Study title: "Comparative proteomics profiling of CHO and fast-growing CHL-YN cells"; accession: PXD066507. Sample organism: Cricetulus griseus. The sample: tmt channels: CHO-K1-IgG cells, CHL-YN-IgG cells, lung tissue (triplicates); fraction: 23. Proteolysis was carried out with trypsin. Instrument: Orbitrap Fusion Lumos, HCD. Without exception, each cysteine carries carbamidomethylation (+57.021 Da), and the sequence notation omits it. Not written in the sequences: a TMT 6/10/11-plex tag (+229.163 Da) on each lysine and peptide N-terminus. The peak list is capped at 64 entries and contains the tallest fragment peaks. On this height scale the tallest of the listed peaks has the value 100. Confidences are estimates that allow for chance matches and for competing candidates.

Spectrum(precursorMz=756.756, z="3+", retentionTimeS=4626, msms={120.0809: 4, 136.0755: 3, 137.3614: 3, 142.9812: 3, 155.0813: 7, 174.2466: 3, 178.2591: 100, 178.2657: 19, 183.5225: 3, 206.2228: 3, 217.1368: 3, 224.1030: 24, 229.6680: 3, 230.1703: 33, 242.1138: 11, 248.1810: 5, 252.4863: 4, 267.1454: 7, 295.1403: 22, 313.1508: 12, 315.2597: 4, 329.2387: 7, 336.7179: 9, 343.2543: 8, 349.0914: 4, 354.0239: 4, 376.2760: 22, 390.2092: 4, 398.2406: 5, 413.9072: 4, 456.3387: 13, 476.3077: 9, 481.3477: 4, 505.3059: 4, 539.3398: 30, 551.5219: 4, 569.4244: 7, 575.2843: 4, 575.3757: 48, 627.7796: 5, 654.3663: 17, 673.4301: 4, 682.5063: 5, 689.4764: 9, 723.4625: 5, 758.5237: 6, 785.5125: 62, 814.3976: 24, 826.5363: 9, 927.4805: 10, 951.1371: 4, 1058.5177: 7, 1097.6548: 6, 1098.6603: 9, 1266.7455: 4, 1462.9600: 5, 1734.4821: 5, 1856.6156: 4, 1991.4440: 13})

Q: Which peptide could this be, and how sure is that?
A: {"VFVPLPGSAIMLCDYK": 0.99}

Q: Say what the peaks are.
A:
785.5125,b5
575.3757,b3
230.1703,cleaved tag
539.3398,y2
224.1030,internal PGS-H2O
814.3976,y4
376.2760,y1
654.3663,y3
313.1508,internal PGSA
242.1138,internal PGS
927.4805,y5
476.3077,b2
1058.5177,y6
329.2387,b1
1097.6548,b9
120.0809,imm(F)
136.0755,imm(Y)

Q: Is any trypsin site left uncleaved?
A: Count: 0.

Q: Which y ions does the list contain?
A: y1, y2, y3, y4, y5 and y6.